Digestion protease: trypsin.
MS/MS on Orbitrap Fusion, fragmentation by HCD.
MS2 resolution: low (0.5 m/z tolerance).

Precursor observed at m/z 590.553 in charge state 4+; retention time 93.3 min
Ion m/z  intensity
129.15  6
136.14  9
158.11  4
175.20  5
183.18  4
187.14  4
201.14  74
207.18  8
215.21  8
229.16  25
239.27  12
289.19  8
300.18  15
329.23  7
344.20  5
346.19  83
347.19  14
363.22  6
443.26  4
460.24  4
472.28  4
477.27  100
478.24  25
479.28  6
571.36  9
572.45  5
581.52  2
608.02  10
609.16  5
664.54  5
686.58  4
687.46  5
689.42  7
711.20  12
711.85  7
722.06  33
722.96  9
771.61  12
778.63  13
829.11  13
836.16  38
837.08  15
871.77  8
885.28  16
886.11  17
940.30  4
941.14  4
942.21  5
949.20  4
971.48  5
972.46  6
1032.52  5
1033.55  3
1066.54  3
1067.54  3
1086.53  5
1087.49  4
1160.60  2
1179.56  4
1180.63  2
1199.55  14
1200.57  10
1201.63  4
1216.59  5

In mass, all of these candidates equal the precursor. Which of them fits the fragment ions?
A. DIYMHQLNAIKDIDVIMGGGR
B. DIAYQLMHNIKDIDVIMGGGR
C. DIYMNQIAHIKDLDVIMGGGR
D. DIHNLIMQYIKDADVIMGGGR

Answer: B
b and y ions that find a matching peak: 20 for A, 24 for B, 21 for C and 16 for D.

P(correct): 0.99
Assignments: 136.14: imm Y, 158.11: y_1-NH3, 175.20: y_1, 201.14: a_2, 215.21: y_2-NH3, 229.16: b_2, 239.27: y_5^2, 289.19: y_3, 300.18: b_3, 329.23: y_4-NH3, 346.19: y_4, 460.24: y_5-NH3, 477.27: y_5, 478.24: y_5 M+1, 664.54: b_11^2, 689.42: y_7, 711.20: y_19^3, 722.06: b_12^2, 778.63: b_13^2, 836.16: b_14^2, 885.28: y_16^2 or b_15^2, 942.21: b_16^2, 949.20: y_17^2, 972.46: b_8, 1032.52: y_10, 1033.55: y_10 M+1, 1086.53: b_9, 1087.49: b_9 M+1, 1160.60: y_11, 1199.55: b_10, 1200.57: b_10 M+1